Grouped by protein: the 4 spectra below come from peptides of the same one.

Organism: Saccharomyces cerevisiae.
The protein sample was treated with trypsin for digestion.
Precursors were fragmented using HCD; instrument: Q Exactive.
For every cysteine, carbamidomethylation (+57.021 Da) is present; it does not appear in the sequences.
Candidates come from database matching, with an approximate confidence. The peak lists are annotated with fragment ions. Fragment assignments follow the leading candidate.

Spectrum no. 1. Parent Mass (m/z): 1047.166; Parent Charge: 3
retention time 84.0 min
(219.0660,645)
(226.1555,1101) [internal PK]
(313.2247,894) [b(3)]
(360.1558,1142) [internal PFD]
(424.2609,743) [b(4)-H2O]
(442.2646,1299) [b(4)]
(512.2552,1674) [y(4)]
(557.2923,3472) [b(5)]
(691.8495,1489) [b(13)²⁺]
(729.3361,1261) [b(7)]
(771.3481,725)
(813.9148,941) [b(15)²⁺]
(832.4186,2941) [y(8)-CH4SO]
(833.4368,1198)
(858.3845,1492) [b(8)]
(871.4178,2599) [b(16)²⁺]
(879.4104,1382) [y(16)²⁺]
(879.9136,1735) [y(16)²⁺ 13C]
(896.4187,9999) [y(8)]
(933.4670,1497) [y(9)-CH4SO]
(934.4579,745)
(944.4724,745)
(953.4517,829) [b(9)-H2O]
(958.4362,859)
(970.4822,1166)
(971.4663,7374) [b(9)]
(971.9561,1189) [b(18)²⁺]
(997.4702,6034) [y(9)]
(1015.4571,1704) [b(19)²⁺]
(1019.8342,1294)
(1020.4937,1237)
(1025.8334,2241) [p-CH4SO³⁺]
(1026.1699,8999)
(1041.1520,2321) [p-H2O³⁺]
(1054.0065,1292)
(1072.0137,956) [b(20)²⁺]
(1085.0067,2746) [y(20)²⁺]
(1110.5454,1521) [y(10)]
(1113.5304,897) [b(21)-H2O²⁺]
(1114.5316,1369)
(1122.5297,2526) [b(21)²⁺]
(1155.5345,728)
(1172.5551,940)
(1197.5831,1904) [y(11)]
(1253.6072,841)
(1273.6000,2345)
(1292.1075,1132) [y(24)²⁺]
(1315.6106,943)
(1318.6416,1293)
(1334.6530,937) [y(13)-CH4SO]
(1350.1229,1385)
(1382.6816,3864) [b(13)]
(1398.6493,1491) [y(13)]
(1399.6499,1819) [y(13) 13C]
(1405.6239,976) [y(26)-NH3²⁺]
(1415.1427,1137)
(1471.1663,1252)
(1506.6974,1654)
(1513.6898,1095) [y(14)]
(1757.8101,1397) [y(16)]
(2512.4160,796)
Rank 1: KAIEN(deam)GDEIPKGEPFDSNSITPGTEFM(ox)AK
Confidence: secure, 99%

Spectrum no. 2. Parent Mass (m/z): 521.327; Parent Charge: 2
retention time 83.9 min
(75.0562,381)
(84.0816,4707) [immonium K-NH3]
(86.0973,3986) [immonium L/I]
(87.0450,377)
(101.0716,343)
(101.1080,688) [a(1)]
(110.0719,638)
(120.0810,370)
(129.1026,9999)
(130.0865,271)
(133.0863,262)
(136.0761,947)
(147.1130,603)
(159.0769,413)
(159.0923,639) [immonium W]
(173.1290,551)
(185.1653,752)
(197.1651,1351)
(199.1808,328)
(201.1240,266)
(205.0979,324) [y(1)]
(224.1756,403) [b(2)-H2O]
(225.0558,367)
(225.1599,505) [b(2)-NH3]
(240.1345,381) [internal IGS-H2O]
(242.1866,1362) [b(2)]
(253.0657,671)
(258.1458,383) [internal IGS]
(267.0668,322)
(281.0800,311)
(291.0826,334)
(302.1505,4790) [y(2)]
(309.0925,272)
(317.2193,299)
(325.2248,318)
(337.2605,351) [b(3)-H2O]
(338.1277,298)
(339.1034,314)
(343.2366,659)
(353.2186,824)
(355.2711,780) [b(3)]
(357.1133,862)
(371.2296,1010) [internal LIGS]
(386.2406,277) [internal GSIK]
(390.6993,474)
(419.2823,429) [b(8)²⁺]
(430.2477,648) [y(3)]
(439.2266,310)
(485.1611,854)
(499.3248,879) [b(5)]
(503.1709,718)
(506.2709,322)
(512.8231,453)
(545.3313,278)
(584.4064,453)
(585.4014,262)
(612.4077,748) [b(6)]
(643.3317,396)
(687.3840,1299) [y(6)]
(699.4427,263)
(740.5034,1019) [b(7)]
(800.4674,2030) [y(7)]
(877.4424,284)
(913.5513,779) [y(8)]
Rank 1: KLIGSIKPW
Confidence: secure, 99%

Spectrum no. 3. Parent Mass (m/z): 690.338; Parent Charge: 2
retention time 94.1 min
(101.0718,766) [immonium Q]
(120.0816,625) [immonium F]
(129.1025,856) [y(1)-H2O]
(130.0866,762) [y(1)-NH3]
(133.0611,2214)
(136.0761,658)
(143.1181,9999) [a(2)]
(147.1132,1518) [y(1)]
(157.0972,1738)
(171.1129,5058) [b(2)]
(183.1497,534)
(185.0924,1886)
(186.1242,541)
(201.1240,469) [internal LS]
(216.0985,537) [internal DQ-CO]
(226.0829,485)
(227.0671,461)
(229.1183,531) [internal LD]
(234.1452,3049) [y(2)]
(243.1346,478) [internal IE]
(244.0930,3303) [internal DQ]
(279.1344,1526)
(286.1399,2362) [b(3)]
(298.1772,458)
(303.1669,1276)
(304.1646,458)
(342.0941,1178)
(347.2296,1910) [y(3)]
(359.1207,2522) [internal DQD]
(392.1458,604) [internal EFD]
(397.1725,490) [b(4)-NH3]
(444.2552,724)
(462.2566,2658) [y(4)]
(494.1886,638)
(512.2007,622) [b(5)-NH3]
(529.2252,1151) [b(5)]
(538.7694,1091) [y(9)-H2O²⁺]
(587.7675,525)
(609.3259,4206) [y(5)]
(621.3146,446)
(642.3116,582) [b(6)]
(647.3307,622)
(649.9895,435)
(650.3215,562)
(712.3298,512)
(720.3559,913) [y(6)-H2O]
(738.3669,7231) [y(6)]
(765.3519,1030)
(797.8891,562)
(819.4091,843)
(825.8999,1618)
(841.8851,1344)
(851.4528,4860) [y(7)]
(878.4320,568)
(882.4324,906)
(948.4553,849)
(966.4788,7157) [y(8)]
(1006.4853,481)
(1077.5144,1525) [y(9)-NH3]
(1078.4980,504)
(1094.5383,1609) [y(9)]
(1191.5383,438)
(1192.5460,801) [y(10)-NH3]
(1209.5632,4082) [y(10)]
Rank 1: GLDQDIEFDLSK
Confidence: secure, 99%

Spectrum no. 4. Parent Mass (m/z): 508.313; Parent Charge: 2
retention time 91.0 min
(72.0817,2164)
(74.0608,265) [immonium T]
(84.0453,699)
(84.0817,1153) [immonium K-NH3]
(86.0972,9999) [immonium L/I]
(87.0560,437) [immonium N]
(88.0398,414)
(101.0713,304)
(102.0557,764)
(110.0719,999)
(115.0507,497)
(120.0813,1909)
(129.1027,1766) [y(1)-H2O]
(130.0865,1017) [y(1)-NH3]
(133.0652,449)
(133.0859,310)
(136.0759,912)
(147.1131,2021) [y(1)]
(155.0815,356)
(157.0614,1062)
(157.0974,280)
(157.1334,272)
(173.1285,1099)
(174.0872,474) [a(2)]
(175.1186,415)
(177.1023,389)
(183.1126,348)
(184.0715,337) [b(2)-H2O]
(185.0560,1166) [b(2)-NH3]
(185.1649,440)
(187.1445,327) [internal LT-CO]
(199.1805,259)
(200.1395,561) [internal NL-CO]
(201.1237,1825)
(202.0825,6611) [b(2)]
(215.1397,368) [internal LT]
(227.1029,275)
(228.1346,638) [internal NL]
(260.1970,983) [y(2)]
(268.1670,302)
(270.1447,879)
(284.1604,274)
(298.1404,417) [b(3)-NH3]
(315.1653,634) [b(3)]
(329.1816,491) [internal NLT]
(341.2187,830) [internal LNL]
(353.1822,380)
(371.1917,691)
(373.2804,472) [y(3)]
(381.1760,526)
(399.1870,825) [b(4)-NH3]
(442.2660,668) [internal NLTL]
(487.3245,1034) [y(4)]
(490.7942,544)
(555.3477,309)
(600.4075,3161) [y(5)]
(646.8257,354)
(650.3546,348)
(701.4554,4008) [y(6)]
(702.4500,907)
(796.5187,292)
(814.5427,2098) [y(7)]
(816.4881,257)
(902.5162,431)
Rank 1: SNLTLNLLK
Confidence: secure, 99%

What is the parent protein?
5'-3' exoribonuclease 1 (XRN1, P22147).